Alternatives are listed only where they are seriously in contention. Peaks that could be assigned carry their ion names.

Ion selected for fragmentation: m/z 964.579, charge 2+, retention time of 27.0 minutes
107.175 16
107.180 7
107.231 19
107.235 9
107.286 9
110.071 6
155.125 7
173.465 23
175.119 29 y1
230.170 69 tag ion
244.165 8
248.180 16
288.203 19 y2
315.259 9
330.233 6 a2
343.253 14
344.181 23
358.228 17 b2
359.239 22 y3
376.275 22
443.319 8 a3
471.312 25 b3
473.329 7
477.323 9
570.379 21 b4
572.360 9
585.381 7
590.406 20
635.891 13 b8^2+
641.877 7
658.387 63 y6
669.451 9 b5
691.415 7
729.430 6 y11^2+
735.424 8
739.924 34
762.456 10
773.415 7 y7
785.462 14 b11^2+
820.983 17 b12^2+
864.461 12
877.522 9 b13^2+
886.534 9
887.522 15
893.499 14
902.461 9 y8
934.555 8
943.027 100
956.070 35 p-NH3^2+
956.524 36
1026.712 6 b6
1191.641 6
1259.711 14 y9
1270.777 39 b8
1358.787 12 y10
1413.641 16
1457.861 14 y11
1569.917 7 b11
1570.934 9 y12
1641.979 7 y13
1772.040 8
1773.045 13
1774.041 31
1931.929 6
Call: (tmt)-GAIVVK(tmt)EDVAEALR (99%)
PTMs: a TMT 6/10/11-plex tag on the N-terminus and a TMT 6/10/11-plex tag on K6
Calculated mass: 1927.1508 Da
Matched intensity: 47%
Cleavages seen: 11 of 13
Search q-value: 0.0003
From protein: Formate dehydrogenase (FDH, G0SGU4)
Position in protein: 260-273
Protein's organism: Chaetomium thermophilum
Order not shown by the fragments: V9-E11

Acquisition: Organism: Thermochaetoides thermophila. Mycelium ground in liquid nitrogen, phenol extraction, trypsin digestion, TMT-10plex labelling, high-pH reversed-phase fractionation; HILIC glycopeptide enrichment with PNGase F deglycosylation; nanoLC-MS/MS data-dependent acquisition on Orbitrap. Conditions of this sample: strain: CGMCC 3.17990; material: mycelium; medium: CCM medium; time: 3 days growth; temperature: 30, 50 and 55 °C mixed in one TMT set; fraction: 4. The proteins were cleaved with trypsin. Instrument: Q Exactive Plus; fragmentation: HCD.